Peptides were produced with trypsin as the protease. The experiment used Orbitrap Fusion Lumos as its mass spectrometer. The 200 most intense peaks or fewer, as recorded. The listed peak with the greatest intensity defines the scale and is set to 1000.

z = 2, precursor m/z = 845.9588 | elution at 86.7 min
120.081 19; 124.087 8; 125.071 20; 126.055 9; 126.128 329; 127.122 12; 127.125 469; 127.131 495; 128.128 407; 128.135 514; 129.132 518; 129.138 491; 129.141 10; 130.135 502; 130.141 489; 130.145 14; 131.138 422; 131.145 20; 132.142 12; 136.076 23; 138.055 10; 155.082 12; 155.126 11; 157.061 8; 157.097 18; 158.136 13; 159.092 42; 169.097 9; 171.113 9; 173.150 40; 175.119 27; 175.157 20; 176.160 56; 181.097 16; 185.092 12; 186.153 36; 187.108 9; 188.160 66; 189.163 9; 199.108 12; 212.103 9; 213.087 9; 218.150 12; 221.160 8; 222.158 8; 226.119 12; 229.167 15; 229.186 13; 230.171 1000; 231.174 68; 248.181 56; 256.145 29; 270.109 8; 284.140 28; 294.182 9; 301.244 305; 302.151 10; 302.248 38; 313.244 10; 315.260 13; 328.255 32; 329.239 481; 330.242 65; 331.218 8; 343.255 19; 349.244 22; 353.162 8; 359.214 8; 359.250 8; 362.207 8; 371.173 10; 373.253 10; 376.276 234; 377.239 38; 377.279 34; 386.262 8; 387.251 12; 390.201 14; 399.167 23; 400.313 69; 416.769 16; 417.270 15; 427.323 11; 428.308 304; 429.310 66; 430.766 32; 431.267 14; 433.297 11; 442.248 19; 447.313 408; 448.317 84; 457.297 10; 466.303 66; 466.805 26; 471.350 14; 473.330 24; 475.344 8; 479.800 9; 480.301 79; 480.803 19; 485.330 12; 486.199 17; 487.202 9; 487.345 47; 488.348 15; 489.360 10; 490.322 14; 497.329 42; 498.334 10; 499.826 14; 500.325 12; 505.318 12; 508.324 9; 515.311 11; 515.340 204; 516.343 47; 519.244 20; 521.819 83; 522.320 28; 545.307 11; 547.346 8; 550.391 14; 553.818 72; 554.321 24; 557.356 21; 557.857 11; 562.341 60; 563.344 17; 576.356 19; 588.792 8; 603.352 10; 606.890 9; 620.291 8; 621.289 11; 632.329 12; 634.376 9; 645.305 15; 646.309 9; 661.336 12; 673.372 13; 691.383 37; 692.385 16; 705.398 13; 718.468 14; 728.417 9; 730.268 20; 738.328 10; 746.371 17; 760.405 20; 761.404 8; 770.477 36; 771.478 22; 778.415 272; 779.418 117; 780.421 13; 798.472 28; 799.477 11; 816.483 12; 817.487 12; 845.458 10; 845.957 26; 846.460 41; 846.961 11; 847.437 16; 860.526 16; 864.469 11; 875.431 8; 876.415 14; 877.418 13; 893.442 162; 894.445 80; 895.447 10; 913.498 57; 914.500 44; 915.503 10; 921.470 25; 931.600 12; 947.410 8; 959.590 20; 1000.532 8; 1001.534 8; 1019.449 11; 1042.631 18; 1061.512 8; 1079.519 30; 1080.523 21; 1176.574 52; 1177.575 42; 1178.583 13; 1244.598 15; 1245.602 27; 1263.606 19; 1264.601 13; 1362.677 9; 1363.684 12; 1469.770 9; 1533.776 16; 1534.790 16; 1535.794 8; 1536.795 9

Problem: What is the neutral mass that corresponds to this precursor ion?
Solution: 1689.903 Da, i.e. (m/z − 1.00728) × 2.

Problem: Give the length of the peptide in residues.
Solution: 11 residues.

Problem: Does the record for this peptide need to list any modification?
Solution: Yes. To be listed: a TMT 6/10/11-plex tag on the N-terminus, deamidation on N6 and a TMT 6/10/11-plex tag on K11.

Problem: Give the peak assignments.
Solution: y1 +K(tmt) at 376.276 | y2 +A at 447.313 | y3 +D at 562.341 | y4 +E at 691.383 | y5 +S at 778.415 | y6 +N(deam) at 893.442 | y7 +W at 1079.519 | y8 +P at 1176.574 | y8++ at 588.792 | y9 +S at 1263.606 | y10 +V at 1362.677 | b1 +(tmt)-V at 329.239 | b2 +V at 428.308 | b3 +S at 515.340 | b5 +PW at 798.472 | b6 +N(deam) at 913.498 | b7 +S at 1000.532 | b9 +ED at 1244.598 | y1-NH3 at 359.250 | y4-H2O at 673.372 | y5-H2O at 760.405 | y6-H2O at 875.431 | y6-NH3 at 876.415 | y7-H2O at 1061.512 | y9-H2O at 1245.602 | b3-H2O at 497.329 | a1 at 301.244 | a2 at 400.313 | a3 at 487.345 | a5 at 770.477 | precursor++ at 845.957 | int SP-CO at 157.097 | int VS-H2O at 169.097 | int SP at 185.092 | int VS at 187.108 | int PW-CO at 256.145 | int PW at 284.140 | int SPW-H2O at 353.162 | int SPW at 371.173 | int PWN(deam) at 399.167 | int SPWN(deam) at 486.199 | int PWN(deam)SED at 730.268 | W immonium at 159.092 | whole tag at 230.171 | tag reporter at 126.128 | tag reporter at 127.122 | tag reporter at 127.125 | tag reporter at 127.131 | tag reporter at 128.128 | tag reporter at 128.135 | tag reporter at 129.132 | tag reporter at 129.138 | tag reporter at 129.141 | tag reporter at 130.135 | tag reporter at 130.141 | tag reporter at 130.145 | tag reporter at 131.138 | tag reporter at 131.145 | tag reporter M+1 at 132.142 | whole tag M+1 at 231.174 | a1 M+1 at 302.248 | b1 M+1 at 330.242 | y1 M+1 at 377.279 | b2 M+1 at 429.310 | y2 M+1 at 448.317 | int SPWN(deam) M+1 at 487.202 | a3 M+1 at 488.348 | b3-H2O M+1 at 498.334 | b3 M+1 at 516.343 | y3 M+1 at 563.344 | y4 M+1 at 692.385 | y5-H2O M+1 at 761.404 | a5 M+1 at 771.478 | y5 M+1 at 779.418 | y5 M+2 at 780.421 | b5 M+1 at 799.477 | precursor++ M+1 at 846.460 | precursor++ M+2 at 846.961 | y6-NH3 M+1 at 877.418 | y6 M+1 at 894.445 | y6 M+2 at 895.447 | b6 M+1 at 914.500 | b6 M+2 at 915.503 | b7 M+1 at 1001.534 | y7 M+1 at 1080.523 | y8 M+1 at 1177.575 | y8 M+2 at 1178.583 | y9 M+1 at 1264.601 | y10 M+1 at 1363.684

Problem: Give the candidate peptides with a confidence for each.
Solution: (tmt)-VVSPWN(deam)SEDAK(tmt)
Conf.: 99%
Other possibilities: none

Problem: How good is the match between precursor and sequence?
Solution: The error is +3.0 ppm relative to the theoretical m/z of 845.9562.

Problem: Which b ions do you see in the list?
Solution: b1, b2, b3, b5, b6, b7 and b9.

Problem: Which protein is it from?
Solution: Pyruvate dehydrogenase E1 component subunit beta, mitochondrial (Pdhb, Q9D051), residues 174 to 184.

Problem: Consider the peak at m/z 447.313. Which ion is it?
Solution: The ion y2 accounts for m/z 447.313: the last 2 residues (AK), charge 1+.